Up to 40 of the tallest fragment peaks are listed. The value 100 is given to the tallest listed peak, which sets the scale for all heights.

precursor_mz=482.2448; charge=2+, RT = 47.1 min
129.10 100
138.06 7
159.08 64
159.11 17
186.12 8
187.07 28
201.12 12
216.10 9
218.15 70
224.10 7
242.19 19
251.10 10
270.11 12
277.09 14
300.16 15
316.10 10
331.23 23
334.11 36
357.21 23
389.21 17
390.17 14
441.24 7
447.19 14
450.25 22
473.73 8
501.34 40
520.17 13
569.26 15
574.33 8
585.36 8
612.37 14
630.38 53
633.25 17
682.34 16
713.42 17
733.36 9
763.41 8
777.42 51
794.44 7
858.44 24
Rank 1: DAM(ox)EGLLKA, probability 0.99
PTMs: oxidation on M3
Formula: C40H70N10O15S
Calculated monoisotopic mass: 962.4743 Da
Precursor error: +0.8 ppm
Share of listed intensity explained: 72%
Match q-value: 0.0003
Protein: Protein phosphatase 1 regulatory subunit 12C (PPP1R12C, Q9BZL4)
Location: 177-185
Species: Homo sapiens
Precursor neutral mass: 962.475 Da
Stretches of unproven order: D1-A2, K8-A9
Peak annotations: a2 159.08, b2 187.07, y2-NH3 201.12, y2 218.15, int LK 242.19, b3-CH4SO 270.11, int M(ox)E 277.09, int EGL 300.16, b3-H2O 316.10, y3 331.23, b3 334.11, y7-CH4SO²⁺ 357.21, y7²⁺ 389.21, int M(ox)EGL 447.19, prec-CH4SO²⁺ 450.25, prec-NH3²⁺ 473.73, y5 501.34, b5 520.17, b6-CH4SO 569.26, y6-H2O 612.37, y6 630.38, b6 633.25, b7-CH4SO 682.34, y7-CH4SO 713.42, y7 777.42

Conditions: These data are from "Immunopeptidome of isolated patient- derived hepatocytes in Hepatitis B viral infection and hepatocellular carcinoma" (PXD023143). Organism: Homo sapiens. Conditions of this sample: extract: HLA-I bound peptides (immunoprecipitation). Proteolytic digestion was not part of the sample preparation. Precursors were fragmented using HCD; instrument: Orbitrap Fusion Lumos.